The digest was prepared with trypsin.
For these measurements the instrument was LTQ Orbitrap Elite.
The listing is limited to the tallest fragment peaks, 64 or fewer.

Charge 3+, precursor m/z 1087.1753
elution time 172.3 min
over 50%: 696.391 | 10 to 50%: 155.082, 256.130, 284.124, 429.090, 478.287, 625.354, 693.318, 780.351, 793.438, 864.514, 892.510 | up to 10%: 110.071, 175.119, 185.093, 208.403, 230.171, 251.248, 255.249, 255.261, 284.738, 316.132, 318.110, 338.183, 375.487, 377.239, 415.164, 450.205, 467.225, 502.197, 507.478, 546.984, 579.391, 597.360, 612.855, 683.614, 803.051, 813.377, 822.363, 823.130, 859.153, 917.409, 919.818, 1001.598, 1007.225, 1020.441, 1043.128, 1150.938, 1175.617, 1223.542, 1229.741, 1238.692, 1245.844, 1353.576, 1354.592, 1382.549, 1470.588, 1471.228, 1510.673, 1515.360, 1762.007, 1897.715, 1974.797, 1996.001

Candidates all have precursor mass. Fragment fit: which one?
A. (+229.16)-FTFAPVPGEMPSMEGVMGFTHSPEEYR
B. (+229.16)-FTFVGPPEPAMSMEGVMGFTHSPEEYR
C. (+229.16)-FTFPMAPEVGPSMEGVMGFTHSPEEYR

A fits best. Match counts for b and y ions: 14 for A, 10 for B and 10 for C.

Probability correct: 99%
Fragment matches: 110.07 (Imm-H); 155.08 (internal PG); 175.12 (y(1)); 185.09 (internal PS); 230.17 (tag ion); 284.12 (internal PGE); 316.13 (internal MPS); 318.11 (internal GEM); 338.18 (y(2)); 377.24 (b(1)); 415.16 (internal PGEM); 450.21 (y(3)-17); 467.23 (y(3)); 478.29 (b(2)); 502.20 (internal PSMEG); 597.36 (a(3)); 625.35 (b(3)); 693.32 (y(5)); 696.39 (b(4)); 780.35 (y(6)); 793.44 (b(5)); 864.51 (a(6)); 892.51 (b(6)); 917.41 (y(7)); 1175.62 (b(9)); 1353.58 (y(11))